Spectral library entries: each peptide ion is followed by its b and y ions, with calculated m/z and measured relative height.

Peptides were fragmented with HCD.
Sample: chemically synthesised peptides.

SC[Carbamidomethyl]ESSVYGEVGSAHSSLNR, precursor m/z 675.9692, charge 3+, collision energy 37
175.119 Th, 19 = y1
248.070 Th, 37 = b2
377.113 Th, 19 = b3
464.733 Th, 19 = y9^2
489.278 Th, 6 = y4
514.268 Th, 15 = y10^2
576.310 Th, 33 = y5
607.300 Th, 17 = y12^2
688.831 Th, 21 = y13^2
713.369 Th, 39 = y6
784.406 Th, 23 = y7
871.438 Th, 21 = y8
928.460 Th, 100 = y9
1027.528 Th, 42 = y10
1156.571 Th, 14 = y11
1213.592 Th, 48 = y12
1376.655 Th, 33 = y13

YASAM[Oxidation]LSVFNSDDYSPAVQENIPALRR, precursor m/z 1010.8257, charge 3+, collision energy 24
175.119 Th, 9 = y1
235.108 Th, 11 = b2
306.701 Th, 6 = y5^2
322.140 Th, 9 = b3
393.177 Th, 7 = b4
540.212 Th, 16 = b5
548.815 Th, 16 = y9^2
653.296 Th, 21 = b6
682.394 Th, 23 = y12^2
807.442 Th, 18 = y14^2
839.397 Th, 7 = b8
864.955 Th, 12 = y15^2
922.469 Th, 16 = y16^2
965.984 Th, 32 = y17^2
1023.006 Th, 43 = y18^2
1096.540 Th, 100 = y19^2
1146.074 Th, 46 = y20^2
1189.590 Th, 83 = y21^2
1246.132 Th, 36 = y22^2
1319.650 Th, 25 = y23^2

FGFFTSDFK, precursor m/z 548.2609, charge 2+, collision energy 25
147.113 Th, 9 = y1
205.097 Th, 100 = b2
294.181 Th, 58 = y2
299.148 Th, 1 = y5^2
352.166 Th, 66 = b3
372.682 Th, 3 = y6^2
409.208 Th, 6 = y3
446.216 Th, 39 = y7^2
474.727 Th, 1 = y8^2
496.240 Th, 22 = y4
499.234 Th, 5 = b4
597.288 Th, 73 = y5
600.282 Th, 2 = b5
687.314 Th, 1 = b6
744.356 Th, 91 = y6
802.341 Th, 5 = b7
891.425 Th, 50 = y7
948.446 Th, 62 = y8

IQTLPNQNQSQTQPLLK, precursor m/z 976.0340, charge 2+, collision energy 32
147.113 Th, 9 = y1
242.150 Th, 65 = b2
260.197 Th, 12 = y2
343.198 Th, 78 = b3
373.281 Th, 4 = y3
456.282 Th, 6 = b4
470.334 Th, 65 = y4
598.392 Th, 4 = y5
699.440 Th, 13 = y6
748.397 Th, 55 = y13^2
804.939 Th, 11 = y14^2
827.499 Th, 7 = y7
914.531 Th, 20 = y8
1042.589 Th, 9 = y9
1156.632 Th, 19 = y10
1284.691 Th, 4 = y11
1398.734 Th, 8 = y12
1495.786 Th, 100 = y13
1608.870 Th, 5 = y14
1709.918 Th, 7 = y15

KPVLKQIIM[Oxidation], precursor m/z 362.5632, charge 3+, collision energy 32
166.053 Th, 100 = y1
226.155 Th, 12 = b2
279.137 Th, 10 = y2
325.223 Th, 17 = b3
438.307 Th, 34 = b4
566.402 Th, 19 = b5
694.461 Th, 8 = b6
807.545 Th, 6 = b7

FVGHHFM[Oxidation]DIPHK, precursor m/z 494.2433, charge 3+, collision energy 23
147.113 Th, 9 = y1
247.144 Th, 21 = b2
304.166 Th, 2 = b3
381.224 Th, 7 = y3
436.697 Th, 2 = b7^2
441.224 Th, 2 = b4
452.223 Th, 5 = y7^2
520.753 Th, 7 = y8^2
550.753 Th, 3 = b9^2
578.283 Th, 4 = b5
589.282 Th, 6 = y9^2
617.793 Th, 100 = y10^2
667.327 Th, 17 = y11^2
756.371 Th, 2 = y6
1100.498 Th, 1 = b9

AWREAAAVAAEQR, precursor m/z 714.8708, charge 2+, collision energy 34
175.119 Th, 57 = y1
258.124 Th, 24 = b2
303.178 Th, 100 = y2
378.693 Th, 3 = b7^2
414.225 Th, 29 = b3
428.227 Th, 11 = b8^2
432.220 Th, 4 = y3
463.746 Th, 9 = b9^2
499.264 Th, 3 = b10^2
503.257 Th, 9 = y4
543.267 Th, 11 = b4
574.294 Th, 25 = y5
586.313 Th, 20 = y11^2
614.305 Th, 6 = b5
673.363 Th, 19 = y6
685.342 Th, 10 = b6
744.400 Th, 26 = y7
756.379 Th, 20 = b7
815.437 Th, 33 = y8
855.447 Th, 23 = b8
886.474 Th, 42 = y9
926.484 Th, 22 = b9
997.521 Th, 33 = b10
1015.517 Th, 55 = y10
1126.564 Th, 64 = b11
1254.623 Th, 14 = b12

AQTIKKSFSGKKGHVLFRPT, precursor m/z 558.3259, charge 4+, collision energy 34
120.066 Th, 57 = y1
200.103 Th, 57 = b2
217.118 Th, 59 = y2
301.151 Th, 17 = b3
373.219 Th, 9 = y3
435.253 Th, 17 = y7^2
442.926 Th, 8 = y12^3
463.764 Th, 9 = y8^2
520.288 Th, 55 = y4
527.811 Th, 10 = y9^2
533.311 Th, 13 = b15^3
563.658 Th, 11 = y15^3
606.356 Th, 48 = y16^3
620.370 Th, 21 = y11^2
633.372 Th, 100 = y5
644.051 Th, 22 = y17^3
663.886 Th, 28 = y12^2
672.062 Th, 13 = b18^3
677.734 Th, 87 = y18^3
732.440 Th, 51 = y6
737.420 Th, 23 = y13^2
749.928 Th, 16 = b14^2
780.936 Th, 69 = y14^2
844.983 Th, 42 = y15^2
909.031 Th, 23 = y16^2
926.521 Th, 27 = y8

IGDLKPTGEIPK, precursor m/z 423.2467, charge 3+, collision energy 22
147.113 Th, 1 = y1
171.113 Th, 5 = b2
244.166 Th, 6 = y2
264.163 Th, 1 = b5^2
272.160 Th, 1 = y5^2
286.140 Th, 2 = b3
312.689 Th, 1 = b6^2
357.250 Th, 1 = y3
363.213 Th, 1 = b7^2
371.211 Th, 3 = y7^2
399.224 Th, 1 = b4
435.258 Th, 3 = y8^2
456.245 Th, 1 = b9^2
486.292 Th, 1 = y4
491.800 Th, 9 = y9^2
512.787 Th, 1 = b10^2
527.319 Th, 1 = b5
543.314 Th, 1 = y5
549.314 Th, 17 = y10^2
561.314 Th, 1 = b11^2
577.824 Th, 100 = y11^2
644.361 Th, 1 = y6
725.419 Th, 1 = b7
741.414 Th, 9 = y7
869.509 Th, 1 = y8
911.483 Th, 2 = b9
1024.567 Th, 1 = b10

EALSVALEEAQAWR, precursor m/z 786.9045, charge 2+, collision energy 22
175.119 Th, 30 = y1
201.087 Th, 22 = b2
314.171 Th, 19 = b3
361.198 Th, 31 = y2
401.203 Th, 14 = b4
432.235 Th, 35 = y3
500.271 Th, 18 = b5
501.754 Th, 1 = y8^2
537.272 Th, 1 = y9^2
560.294 Th, 30 = y4
571.309 Th, 23 = b6
586.807 Th, 3 = y10^2
630.323 Th, 4 = y11^2
631.331 Th, 27 = y5
684.393 Th, 11 = b7
686.865 Th, 10 = y12^2
722.383 Th, 1 = y13^2
760.374 Th, 38 = y6
813.435 Th, 8 = b8
889.416 Th, 67 = y7
942.478 Th, 7 = b9
1002.500 Th, 57 = y8
1013.515 Th, 8 = b10
1073.537 Th, 100 = y9
1141.573 Th, 7 = b11
1172.606 Th, 19 = y10
1212.611 Th, 9 = b12
1259.638 Th, 22 = y11
1372.722 Th, 2 = y12
1398.690 Th, 5 = b13

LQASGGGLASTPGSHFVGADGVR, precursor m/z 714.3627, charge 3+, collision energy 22
175.119 Th, 1 = y1
242.150 Th, 71 = b2
313.187 Th, 25 = b3
331.209 Th, 6 = y3
400.219 Th, 7 = b4
457.241 Th, 2 = b5
479.249 Th, 1 = y9^2
514.262 Th, 4 = b6
571.283 Th, 2 = b7
574.294 Th, 3 = y6
599.802 Th, 11 = y12^2
650.326 Th, 6 = y13^2
661.328 Th, 1 = b15^2
673.363 Th, 3 = y7
684.367 Th, 4 = b8
693.842 Th, 11 = y14^2
729.360 Th, 21 = y15^2
734.863 Th, 1 = b16^2
755.405 Th, 2 = b9
785.902 Th, 7 = y16^2
814.413 Th, 10 = y17^2
820.431 Th, 2 = y8
842.437 Th, 1 = b10
842.924 Th, 13 = y18^2
871.434 Th, 22 = y19^2
905.940 Th, 3 = b20^2
914.950 Th, 38 = y20^2
943.484 Th, 2 = b11
950.469 Th, 100 = y21^2
1198.596 Th, 5 = y12

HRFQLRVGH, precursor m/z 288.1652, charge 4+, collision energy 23
147.587 Th, 15 = b2^2
156.077 Th, 38 = y1
213.098 Th, 8 = y2
280.165 Th, 9 = b6^3
285.151 Th, 11 = b4^2
286.164 Th, 5 = y7^3
291.180 Th, 13 = y5^2
312.167 Th, 5 = y3
332.195 Th, 15 = b8^3
338.198 Th, 100 = y8^3
341.693 Th, 7 = b5^2
355.209 Th, 7 = y6^2
428.743 Th, 10 = y7^2
441.236 Th, 4 = b3
581.352 Th, 5 = y5
709.410 Th, 4 = y6

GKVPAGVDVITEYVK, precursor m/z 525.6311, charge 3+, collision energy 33
147.113 Th, 12 = y1
186.124 Th, 20 = b2
227.145 Th, 1 = b5^2
246.181 Th, 14 = y2
255.655 Th, 1 = b6^2
285.192 Th, 13 = b3
305.190 Th, 5 = b7^2
320.171 Th, 2 = y5^2
362.703 Th, 6 = b8^2
376.713 Th, 5 = y6^2
409.245 Th, 22 = y3
412.237 Th, 5 = b9^2
426.247 Th, 1 = y7^2
453.282 Th, 7 = b5
468.779 Th, 1 = b10^2
510.303 Th, 38 = b6
538.287 Th, 19 = y4
609.372 Th, 14 = b7
639.335 Th, 100 = y5
645.851 Th, 3 = y12^2
695.385 Th, 3 = y13^2
724.399 Th, 57 = b8
752.419 Th, 73 = y6
823.467 Th, 23 = b9
851.487 Th, 14 = y7
936.551 Th, 1 = b10
966.514 Th, 22 = y8
1122.604 Th, 2 = y10
1166.642 Th, 1 = b12
1193.641 Th, 1 = y11

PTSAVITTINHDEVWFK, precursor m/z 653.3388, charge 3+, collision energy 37
147.113 Th, 100 = y1
199.108 Th, 76 = b2
286.140 Th, 34 = b3
294.181 Th, 94 = y2
357.177 Th, 39 = b4
456.245 Th, 37 = b5
480.261 Th, 45 = y3
480.732 Th, 14 = y7^2
690.344 Th, 23 = b13^2
708.372 Th, 25 = y5
823.398 Th, 19 = y6
960.457 Th, 25 = y7
1074.500 Th, 37 = y8
1288.632 Th, 19 = y10
1389.680 Th, 32 = y11
1502.764 Th, 23 = y12